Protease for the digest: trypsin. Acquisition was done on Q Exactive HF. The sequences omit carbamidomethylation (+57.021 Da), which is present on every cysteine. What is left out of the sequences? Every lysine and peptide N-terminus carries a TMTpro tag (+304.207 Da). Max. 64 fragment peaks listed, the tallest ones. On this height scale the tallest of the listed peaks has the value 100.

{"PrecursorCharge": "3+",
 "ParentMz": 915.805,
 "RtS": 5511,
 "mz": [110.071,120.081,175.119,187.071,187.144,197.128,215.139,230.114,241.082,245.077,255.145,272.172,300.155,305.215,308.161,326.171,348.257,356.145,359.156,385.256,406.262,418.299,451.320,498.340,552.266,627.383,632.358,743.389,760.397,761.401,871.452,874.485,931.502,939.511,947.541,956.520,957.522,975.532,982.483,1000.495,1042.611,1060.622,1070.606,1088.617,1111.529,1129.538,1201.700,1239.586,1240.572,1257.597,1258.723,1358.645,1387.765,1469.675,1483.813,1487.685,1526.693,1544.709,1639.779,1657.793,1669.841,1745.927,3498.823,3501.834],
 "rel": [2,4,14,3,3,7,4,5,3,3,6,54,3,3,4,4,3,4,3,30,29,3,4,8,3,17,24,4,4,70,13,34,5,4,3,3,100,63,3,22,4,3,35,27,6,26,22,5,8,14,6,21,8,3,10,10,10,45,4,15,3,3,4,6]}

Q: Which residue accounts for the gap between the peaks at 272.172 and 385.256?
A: The separation is 113.084, consistent with leucine or isoleucine (L/I) at residue mass 113.084.

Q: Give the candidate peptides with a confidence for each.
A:
* TPEELTILGETQEEEDEILPR | high, 99%

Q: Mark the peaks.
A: y1 +R at 175.12; y2 +P at 272.17; y3 +L at 385.26; y4 +I at 498.34; y5 +E at 627.38; y7 +ED at 871.45; y8 +E at 1000.50; y9 +E at 1129.54; y10 +Q at 1257.60; y11 +T at 1358.65; y12 +E at 1487.69; y13 +G at 1544.71; y14 +L at 1657.79; b1 +T at 406.26; b3 +PE at 632.36; b4 +E at 761.40; b5 +L at 874.49; b6 +T at 975.53; b7 +I at 1088.62; b8 +L at 1201.70; b9 +G at 1258.72; b10 +E at 1387.77; b13 +TQE at 1745.93; y2-NH3 at 255.15; y8-H2O at 982.48; y9-H2O at 1111.53; y10-H2O at 1239.59; y10-NH3 at 1240.57; y12-H2O at 1469.68; y13-H2O at 1526.69; y14-H2O at 1639.78; b4-H2O at 743.39; b6-H2O at 957.52; b7-H2O at 1070.61; a6 at 947.54; a7 at 1060.62; internal GE at 187.07; internal LT-CO at 187.14; internal LT-H2O at 197.13; internal LT at 215.14; internal TQ at 230.11; internal ED at 245.08; internal LGE at 300.16; internal PEE at 356.15; internal ETQ at 359.16; tag ion at 305.22

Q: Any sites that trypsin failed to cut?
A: No, none.

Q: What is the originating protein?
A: Chloride channel protein (Clcn6, A6IU39), residues 25 to 45.